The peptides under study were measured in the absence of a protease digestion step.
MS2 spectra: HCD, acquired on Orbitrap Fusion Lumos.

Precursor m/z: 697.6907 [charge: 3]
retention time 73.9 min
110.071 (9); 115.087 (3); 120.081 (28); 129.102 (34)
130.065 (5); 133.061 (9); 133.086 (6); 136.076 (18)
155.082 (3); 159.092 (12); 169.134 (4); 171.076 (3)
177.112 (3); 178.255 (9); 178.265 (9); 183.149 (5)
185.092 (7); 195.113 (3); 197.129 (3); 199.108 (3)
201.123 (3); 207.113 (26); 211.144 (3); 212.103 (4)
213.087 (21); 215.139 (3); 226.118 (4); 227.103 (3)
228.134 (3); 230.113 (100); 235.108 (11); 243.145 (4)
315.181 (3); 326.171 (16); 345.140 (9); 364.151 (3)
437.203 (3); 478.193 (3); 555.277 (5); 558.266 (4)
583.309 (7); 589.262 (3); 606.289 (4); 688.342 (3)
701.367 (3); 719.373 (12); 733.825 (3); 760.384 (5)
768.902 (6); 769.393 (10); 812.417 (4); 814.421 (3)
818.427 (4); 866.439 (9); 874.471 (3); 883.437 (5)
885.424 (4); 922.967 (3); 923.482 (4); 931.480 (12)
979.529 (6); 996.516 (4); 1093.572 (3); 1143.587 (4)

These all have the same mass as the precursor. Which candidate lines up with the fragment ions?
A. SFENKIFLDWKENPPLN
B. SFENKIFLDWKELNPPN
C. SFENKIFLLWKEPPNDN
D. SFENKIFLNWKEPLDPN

Option D. A count of matched b and y ions gives 9 for A, 11 for B, 8 for C and 15 for D.

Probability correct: 99%
Fragment matches: imm. F (120.081) | y1+ (133.061) | imm. W (159.092) | internal PL-CO (183.149) | internal EP-CO (199.108) | a2+ (207.113) | internal PL (211.144) | y2-H2O+ (212.103) | y2-NH3+ (213.087) | internal EP (227.103) | internal LN (228.134) | y2+ (230.113) | b2+ (235.108) | internal NK (243.145) | internal WK (315.181) | internal PLD (326.171) | y3+ (345.140) | b3+ (364.151) | b4+ (478.193) | y5+ (555.277) | internal NWKE (558.266) | b5-NH3+ (589.262) | b5+ (606.289) | b6-H2O+ (701.367) | b6+ (719.373) | b12-NH3++ (760.384) | b12++ (768.902) | y7+ (812.417) | b7+ (866.439) | b15-NH3++ (922.967) | b15++ (931.480) | b8+ (979.529) | b9+ (1093.572)